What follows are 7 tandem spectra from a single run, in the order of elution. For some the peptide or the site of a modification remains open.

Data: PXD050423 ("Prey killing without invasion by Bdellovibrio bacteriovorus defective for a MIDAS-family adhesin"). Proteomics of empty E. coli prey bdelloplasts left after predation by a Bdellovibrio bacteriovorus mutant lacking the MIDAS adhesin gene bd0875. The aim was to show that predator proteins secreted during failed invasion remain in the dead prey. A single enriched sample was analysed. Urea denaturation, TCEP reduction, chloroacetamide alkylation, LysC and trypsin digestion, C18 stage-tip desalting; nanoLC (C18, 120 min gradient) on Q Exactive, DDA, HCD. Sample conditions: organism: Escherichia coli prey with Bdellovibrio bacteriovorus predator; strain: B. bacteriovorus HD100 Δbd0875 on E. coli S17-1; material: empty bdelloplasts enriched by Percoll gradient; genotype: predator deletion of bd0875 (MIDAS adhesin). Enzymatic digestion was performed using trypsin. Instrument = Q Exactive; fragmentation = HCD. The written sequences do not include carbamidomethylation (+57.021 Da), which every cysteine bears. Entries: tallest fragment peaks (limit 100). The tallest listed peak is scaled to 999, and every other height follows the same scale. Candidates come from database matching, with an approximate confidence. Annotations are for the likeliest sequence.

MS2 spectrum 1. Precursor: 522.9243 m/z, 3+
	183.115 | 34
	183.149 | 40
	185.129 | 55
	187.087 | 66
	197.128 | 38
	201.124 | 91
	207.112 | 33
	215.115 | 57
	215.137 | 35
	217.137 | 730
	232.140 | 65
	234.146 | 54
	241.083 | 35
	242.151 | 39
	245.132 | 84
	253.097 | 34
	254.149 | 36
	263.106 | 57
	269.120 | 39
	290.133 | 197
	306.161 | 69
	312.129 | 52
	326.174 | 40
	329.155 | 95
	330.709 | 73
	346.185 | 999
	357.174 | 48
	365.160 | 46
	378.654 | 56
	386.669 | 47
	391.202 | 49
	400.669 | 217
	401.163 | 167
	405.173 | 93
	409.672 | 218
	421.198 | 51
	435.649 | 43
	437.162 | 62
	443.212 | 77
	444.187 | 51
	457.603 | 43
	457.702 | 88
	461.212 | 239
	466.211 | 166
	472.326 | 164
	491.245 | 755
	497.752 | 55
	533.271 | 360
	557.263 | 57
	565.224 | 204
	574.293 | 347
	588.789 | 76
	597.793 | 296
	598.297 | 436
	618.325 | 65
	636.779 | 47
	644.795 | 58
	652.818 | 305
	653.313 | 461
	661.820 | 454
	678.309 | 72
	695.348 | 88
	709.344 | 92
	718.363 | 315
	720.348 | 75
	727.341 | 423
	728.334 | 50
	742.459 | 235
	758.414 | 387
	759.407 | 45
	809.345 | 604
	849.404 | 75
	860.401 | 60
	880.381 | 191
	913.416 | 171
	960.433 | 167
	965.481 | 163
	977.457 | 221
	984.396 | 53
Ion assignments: 185.129: internal AL | 215.115: y2-NH3 | 217.137: a2 | 232.140: y2 | 242.151: internal LQ | 245.132: b2 | 329.155: y3-NH3 | 346.185: y3 | 437.162: internal EAVD[+21.9819] | 444.187: y4-NH3 | 461.212: y4 | 497.752: y9++ | 533.271: y10++ | 557.263: y5-NH3 | 574.293: y5 | 588.789: y11-H2O++ | 597.793: y11++ | 598.297: y11++ iso1 | 652.818: y12-H2O++ | 653.313: y12-NH3++ | 661.820: y12++ | 718.363: y13++ | 758.414: y7 | 809.345: b7 | 880.381: b8 | 977.457: y9-NH3
Peptide call: MLQEAVDALLDNGR with a sodium ion in place of a proton (+21.982 Da); the site is not settled
Confidence in the match: 0.90
Also possible: none close

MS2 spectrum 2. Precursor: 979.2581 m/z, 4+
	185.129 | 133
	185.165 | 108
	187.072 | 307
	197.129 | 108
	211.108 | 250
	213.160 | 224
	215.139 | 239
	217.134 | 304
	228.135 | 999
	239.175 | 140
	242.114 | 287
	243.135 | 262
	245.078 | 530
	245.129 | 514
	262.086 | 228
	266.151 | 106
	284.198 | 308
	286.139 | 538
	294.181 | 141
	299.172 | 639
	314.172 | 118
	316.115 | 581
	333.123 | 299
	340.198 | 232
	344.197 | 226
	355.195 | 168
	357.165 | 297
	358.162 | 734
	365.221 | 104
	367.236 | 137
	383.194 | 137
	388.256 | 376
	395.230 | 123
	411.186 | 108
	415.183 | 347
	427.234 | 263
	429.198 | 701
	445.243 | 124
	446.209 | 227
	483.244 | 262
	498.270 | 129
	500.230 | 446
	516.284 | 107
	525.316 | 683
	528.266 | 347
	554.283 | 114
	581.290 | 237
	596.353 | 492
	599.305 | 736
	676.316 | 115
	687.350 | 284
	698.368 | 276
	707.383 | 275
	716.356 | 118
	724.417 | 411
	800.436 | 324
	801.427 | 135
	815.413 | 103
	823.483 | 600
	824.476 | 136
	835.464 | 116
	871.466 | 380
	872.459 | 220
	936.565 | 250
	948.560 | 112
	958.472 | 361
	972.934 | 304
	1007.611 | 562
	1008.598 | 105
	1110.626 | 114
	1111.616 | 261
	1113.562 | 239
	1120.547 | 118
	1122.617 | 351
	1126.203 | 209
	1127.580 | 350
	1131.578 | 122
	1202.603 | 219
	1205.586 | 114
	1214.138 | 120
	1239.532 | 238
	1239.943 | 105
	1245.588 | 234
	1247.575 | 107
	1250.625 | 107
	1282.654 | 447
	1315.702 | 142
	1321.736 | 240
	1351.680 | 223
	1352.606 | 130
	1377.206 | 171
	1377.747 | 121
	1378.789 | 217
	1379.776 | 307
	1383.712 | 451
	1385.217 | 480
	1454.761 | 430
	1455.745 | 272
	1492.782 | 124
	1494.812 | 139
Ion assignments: 284.198: internal LAV | 286.139: b3 | 299.172: internal VQA | 314.172: internal ELA | 316.115: internal ADE | 333.123: internal TCA | 340.198: internal PNK | 344.197: internal PFV | 358.162: internal DEL | 388.256: y4 | 415.183: b4 | 429.198: internal ADEL | 445.243: internal PFVT | 446.209: internal ITCA | 516.284: internal PFVTA | 525.316: y5 | 528.266: b5 | 581.290: b6-H2O | 596.353: y6 | 599.305: b6 | 687.350: internal PNKFEA | 698.368: b7 | 707.383: y7-NH3 | 724.417: y7 | 823.483: y8 | 936.565: y9 | 1007.611: y10 | 1122.617: y11 | 1127.580: y21++ | 1282.654: y12 | 1315.702: b25++ | 1383.712: y13 | 1385.217: y26++ | 1454.761: y14
Peptide call: VADELAVITCAPFVTAPNKFEALATCDALVQAHGALK isolated at M+2
Confidence in the match: 0.98
Also possible: none close

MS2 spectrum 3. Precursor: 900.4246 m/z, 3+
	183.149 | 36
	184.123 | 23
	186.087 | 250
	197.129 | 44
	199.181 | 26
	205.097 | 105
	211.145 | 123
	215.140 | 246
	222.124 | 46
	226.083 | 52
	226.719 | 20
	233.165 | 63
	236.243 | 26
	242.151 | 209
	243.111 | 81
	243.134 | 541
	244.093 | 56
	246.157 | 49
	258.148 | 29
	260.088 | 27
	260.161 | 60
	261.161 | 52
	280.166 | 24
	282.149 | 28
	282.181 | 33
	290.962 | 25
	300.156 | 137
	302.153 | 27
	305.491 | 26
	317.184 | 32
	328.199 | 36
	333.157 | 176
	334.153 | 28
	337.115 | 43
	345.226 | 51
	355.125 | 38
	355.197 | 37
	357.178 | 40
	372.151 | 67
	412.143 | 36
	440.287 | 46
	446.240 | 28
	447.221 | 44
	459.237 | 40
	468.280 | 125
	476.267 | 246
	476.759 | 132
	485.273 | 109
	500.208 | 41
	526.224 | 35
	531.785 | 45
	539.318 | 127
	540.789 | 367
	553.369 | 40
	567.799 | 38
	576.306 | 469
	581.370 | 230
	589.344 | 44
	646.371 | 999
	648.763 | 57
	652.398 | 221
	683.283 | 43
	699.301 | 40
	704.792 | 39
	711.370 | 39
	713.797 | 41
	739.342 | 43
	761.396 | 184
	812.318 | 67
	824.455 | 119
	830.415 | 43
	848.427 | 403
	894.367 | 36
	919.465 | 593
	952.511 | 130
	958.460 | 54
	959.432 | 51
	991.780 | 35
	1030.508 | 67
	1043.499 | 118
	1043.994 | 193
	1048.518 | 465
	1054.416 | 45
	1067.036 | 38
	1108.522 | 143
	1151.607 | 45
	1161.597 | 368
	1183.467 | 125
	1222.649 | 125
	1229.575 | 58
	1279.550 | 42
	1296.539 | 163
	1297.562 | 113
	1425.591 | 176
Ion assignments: 215.140: a2 | 226.083: internal EN-H2O | 243.111: internal NQ | 243.134: b2 | 244.093: internal EN | 246.157: y2 | 260.088: internal SDG | 300.156: internal EGL | 302.153: internal GIM | 328.199: y3-NH3 | 345.226: y3 | 357.178: b3 | 372.151: internal ENQ | 459.237: y4-NH3 | 476.267: y4 | 589.344: y5 | 646.371: y6 | 761.396: y7 | 830.415: y8-H2O | 848.427: y8 | 919.465: y9 | 958.460: y17++ | 1030.508: y10-H2O | 1043.499: y19++ | 1043.994: y19++ iso1 | 1048.518: y10 | 1161.597: y11 | 1296.539: b11 | 1425.591: b12
Peptide call: IENQEGLNNFDEILEASDGIMVAR with a sodium ion in place of a proton (+21.982 Da); the site is not settled
Confidence in the match: 0.90
Also possible: none close

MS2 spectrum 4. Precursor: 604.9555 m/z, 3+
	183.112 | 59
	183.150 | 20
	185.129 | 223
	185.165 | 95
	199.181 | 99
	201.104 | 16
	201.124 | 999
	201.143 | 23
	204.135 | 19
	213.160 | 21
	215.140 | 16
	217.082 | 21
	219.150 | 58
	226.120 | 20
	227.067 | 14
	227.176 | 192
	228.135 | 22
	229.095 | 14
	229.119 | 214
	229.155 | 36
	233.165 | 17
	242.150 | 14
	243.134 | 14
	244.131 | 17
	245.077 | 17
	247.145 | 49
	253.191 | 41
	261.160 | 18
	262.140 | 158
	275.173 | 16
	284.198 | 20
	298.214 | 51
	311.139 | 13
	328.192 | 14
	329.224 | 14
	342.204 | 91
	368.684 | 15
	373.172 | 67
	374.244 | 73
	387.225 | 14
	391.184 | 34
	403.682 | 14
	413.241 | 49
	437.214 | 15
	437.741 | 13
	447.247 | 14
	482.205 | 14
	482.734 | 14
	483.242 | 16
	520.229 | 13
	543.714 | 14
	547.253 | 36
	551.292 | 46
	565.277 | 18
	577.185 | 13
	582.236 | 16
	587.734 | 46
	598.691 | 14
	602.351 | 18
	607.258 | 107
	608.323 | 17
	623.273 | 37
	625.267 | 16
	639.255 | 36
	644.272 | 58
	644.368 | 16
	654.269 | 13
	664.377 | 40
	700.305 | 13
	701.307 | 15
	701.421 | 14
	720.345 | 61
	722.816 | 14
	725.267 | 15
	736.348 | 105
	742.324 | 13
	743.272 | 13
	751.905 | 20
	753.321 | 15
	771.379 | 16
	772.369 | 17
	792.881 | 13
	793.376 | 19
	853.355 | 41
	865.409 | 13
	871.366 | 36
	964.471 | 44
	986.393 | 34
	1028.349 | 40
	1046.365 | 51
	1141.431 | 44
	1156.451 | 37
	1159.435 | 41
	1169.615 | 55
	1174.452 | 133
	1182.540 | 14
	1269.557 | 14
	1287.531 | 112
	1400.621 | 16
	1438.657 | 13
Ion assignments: 185.129: internal IA | 199.181: internal II-CO | 201.124: a2 | 215.140: internal EL-CO | 217.082: internal SE | 227.067: internal ED-H2O | 227.176: internal II | 229.119: b2 | 243.134: internal EL | 244.131: y2-H2O | 245.077: internal ED | 262.140: y2 | 284.198: internal ILG | 298.214: internal IIA | 342.204: b3 | 373.172: y3-H2O | 391.184: y3 | 413.241: b4 | 520.229: y4 | 587.734: y10++ | 607.258: y5 | 644.272: y11++ | 720.345: y6 | 736.348: y13++ | 792.881: y14++ | 793.376: y14++ iso1 | 964.471: b9 | 986.393: y8 | 1156.451: y10-H2O | 1174.452: y10 | 1287.531: y11 | 1400.621: y12
Peptide call: DIIAILGMDELSEEDK plus a sodium ion in place of a proton (+21.982 Da), site not determined
Confidence in the match: 0.90
Also possible: none close

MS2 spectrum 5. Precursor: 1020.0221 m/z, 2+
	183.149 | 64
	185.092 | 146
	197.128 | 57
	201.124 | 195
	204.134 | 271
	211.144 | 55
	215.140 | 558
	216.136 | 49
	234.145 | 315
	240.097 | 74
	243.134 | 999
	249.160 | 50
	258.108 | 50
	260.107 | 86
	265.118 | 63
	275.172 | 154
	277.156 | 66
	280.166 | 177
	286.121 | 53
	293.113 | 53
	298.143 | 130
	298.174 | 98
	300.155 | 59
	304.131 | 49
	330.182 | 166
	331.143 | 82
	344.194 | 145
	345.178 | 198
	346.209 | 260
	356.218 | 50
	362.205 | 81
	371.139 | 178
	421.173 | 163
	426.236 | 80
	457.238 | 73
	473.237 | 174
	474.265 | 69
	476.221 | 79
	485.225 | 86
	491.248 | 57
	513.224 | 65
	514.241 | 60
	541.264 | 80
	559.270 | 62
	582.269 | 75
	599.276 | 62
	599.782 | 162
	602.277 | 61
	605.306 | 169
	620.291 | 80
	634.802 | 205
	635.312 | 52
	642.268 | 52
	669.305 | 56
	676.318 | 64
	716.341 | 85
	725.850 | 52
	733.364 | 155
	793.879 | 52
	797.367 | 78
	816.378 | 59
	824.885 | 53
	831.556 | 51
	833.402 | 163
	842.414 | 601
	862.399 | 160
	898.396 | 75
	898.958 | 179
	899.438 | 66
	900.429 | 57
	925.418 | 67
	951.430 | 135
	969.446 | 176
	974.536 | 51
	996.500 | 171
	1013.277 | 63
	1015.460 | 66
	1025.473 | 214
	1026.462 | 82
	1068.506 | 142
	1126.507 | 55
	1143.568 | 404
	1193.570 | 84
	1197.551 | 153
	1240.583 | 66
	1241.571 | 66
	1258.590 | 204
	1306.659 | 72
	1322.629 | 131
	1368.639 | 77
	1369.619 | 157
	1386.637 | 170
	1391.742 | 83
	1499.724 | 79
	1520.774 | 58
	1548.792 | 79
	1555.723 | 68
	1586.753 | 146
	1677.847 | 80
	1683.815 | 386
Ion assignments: nothing assigned
Peptide call: unknown

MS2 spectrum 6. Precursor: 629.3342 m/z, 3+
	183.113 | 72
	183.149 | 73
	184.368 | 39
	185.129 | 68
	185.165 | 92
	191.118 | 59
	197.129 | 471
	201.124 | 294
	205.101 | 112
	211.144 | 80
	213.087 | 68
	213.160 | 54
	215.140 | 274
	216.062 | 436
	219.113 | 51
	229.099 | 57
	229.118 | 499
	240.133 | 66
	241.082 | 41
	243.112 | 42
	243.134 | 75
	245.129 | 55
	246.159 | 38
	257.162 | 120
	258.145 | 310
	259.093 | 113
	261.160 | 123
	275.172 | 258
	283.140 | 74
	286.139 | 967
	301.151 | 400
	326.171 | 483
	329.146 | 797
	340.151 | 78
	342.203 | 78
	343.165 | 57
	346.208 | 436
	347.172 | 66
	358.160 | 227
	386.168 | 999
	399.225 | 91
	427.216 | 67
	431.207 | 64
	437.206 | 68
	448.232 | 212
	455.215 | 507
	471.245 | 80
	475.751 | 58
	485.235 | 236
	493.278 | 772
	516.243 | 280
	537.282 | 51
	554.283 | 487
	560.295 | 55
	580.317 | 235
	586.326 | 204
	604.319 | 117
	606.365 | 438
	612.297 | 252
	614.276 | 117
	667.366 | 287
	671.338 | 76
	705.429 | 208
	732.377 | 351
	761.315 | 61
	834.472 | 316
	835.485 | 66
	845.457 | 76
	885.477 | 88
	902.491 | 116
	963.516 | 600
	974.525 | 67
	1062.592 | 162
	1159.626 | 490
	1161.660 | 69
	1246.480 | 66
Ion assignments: 183.149: internal IP-CO | 185.165: internal VI-CO | 191.118: internal FA-CO | 197.129: internal PV | 201.124: internal DL-CO | 211.144: internal IP | 213.160: internal VI | 215.140: internal EI-CO | 216.062: b2 | 219.113: internal FA | 229.118: internal DL | 241.082: internal EE-H2O | 243.134: internal EI | 257.162: y2-H2O | 258.145: y2-NH3 | 259.093: internal EE | 261.160: internal IF | 275.172: y2 | 286.139: internal DLG | 301.151: a3 | 326.171: internal PVE | 329.146: b3 | 340.151: internal VEE-H2O | 342.203: internal VEI | 346.208: y3 | 347.172: internal FAQ | 358.160: internal VEE | 386.168: b4 | 399.225: internal LGVE | 455.215: internal PVEE | 471.245: internal EEVI | 485.235: b5 | 493.278: y4 | 554.283: internal PVEEV | 580.317: y10++ | 606.365: y5 | 614.276: b6 | 667.366: internal PVEEVI | 705.429: y6 | 834.472: y7 | 963.516: y8 | 1062.592: y9 | 1159.626: y10
Peptide call: [+43.0058]-GDLGVEIPVEEVIFAQK
Confidence in the match: 0.90
Also possible: none close

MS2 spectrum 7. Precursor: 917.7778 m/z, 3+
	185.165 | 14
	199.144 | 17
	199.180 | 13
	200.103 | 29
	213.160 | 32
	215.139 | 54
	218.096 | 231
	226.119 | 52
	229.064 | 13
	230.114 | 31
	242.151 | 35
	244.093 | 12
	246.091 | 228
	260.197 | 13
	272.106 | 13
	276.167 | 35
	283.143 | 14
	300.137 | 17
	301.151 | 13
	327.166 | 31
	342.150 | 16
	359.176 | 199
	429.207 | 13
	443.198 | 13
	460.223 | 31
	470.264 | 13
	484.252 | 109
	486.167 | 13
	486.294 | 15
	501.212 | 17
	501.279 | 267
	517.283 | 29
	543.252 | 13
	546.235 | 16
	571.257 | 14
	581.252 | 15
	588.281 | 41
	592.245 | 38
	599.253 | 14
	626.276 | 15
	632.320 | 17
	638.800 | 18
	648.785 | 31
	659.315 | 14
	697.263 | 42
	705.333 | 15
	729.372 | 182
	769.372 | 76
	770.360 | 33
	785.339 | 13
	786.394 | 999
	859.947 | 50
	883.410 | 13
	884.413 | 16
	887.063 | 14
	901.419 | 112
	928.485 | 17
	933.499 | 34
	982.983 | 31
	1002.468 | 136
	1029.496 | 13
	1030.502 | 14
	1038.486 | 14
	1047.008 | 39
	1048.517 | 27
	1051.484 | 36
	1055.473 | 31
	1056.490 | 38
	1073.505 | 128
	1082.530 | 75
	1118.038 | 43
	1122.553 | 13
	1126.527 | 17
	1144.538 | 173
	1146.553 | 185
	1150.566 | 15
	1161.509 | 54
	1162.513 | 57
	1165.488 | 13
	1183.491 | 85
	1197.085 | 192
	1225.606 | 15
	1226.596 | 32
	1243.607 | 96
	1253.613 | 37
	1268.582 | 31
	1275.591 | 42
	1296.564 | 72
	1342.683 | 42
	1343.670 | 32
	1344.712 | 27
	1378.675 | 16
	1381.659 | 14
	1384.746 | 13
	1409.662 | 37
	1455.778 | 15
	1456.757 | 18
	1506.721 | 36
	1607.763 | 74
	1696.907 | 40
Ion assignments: 185.165: internal LV-CO | 199.144: internal VV | 200.103: internal AQ | 213.160: internal LV | 215.139: internal IT | 218.096: a2 | 226.119: internal PQ | 229.064: b2-NH3 | 230.114: internal QT | 242.151: internal GAI | 246.091: b2 | 276.167: y2 | 301.151: internal TGAA | 327.166: internal PQT | 342.150: b3-NH3 | 359.176: b3 | 443.198: b4-NH3 | 460.223: b4 | 484.252: y4-NH3 | 501.279: y4 | 571.257: b6-NH3 | 588.281: b6 | 632.320: y5 | 659.315: b7 | 729.372: y6 | 769.372: b8-H2O | 770.360: b8-NH3 | 786.394: y7 | 883.410: y8-H2O | 901.419: y8 | 982.983: y19++ | 1002.468: y9 | 1038.486: y20-NH3++ | 1047.008: y20++ | 1056.490: y10-NH3 | 1073.505: y10 | 1082.530: y21++ | 1118.038: y22++ | 1126.527: y11-H2O | 1144.538: y11 | 1146.553: y23++ | 1165.488: b12-H2O | 1183.491: b12 | 1197.085: y24++ | 1225.606: y12-H2O | 1226.596: y12-NH3 | 1243.607: y12 | 1253.613: y25++ | 1268.582: a13 | 1296.564: b13 | 1342.683: y13 | 1381.659: a14 | 1409.662: b14 | 1455.778: y14 | 1696.907: y17
Peptide call: NMITGAAQMDGAILVVAATDGPMPQTR + a sodium ion in place of a proton (+21.982 Da) (site open)
Confidence in the match: 0.90
Also possible: none close